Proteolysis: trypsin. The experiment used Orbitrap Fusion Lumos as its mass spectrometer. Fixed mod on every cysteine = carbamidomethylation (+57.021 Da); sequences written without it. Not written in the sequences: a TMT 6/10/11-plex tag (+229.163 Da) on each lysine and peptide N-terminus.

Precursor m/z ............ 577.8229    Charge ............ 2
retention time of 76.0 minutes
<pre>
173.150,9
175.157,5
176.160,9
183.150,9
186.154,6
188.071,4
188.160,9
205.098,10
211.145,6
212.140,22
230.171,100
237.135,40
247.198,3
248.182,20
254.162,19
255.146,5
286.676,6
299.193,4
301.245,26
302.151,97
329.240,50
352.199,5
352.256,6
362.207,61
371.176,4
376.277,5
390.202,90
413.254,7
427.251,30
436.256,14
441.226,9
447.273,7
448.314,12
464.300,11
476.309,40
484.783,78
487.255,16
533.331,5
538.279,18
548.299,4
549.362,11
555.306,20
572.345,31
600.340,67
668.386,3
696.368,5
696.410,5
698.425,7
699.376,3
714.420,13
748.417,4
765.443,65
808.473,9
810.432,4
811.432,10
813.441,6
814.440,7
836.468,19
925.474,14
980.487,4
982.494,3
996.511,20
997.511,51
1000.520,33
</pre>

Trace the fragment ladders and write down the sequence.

Precursor: m/z 577.8229; charge: 2+; neutral mass: 1153.631 Da.

Stepping through the y ions from the C-terminus, beginning from water plus a proton (19.018):
y1 205.098: +186.080 = W
y2 302.151: +97.053 = P
y4 555.306: +253.155 = a gap, perhaps P + R
y5 668.386: +113.080 = L/I
y6 765.443: +97.057 = P
Gap from the last y ion to MH+: 389.20 = C(+57.02) with the terminal +229.16

Reading from the N-terminal end, the b series starts at a proton (1.007):
b1 390.202: +389.195 = C(+57.02) with the terminal +229.16
b2 487.255: +97.053 = P
b3 600.340: +113.085 = L/I

So far the sequence reads CPL[253.155]PW, with masses in place of the unread parts. I and L are not distinguished.

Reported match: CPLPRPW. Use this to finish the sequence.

253.155 = PR (calculated 253.154)
The peptide's calculated mass is 1153.627 Da.

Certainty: 0.95
Labelled peaks:
intact tag	230.171
y2	302.151
b1	390.202
b3	600.340
y6	765.443
a1	362.207
a3	572.345
b5++	427.251
y4	555.306
int(PR)	254.162
b5-NH3	836.468
y4-NH3	538.279
b2	487.255
int(PLPR)	464.300
y1	205.098
y3-NH3	441.226
int(PL-CO)	183.150
int(PL)	211.145
y6-NH3	748.417
y5	668.386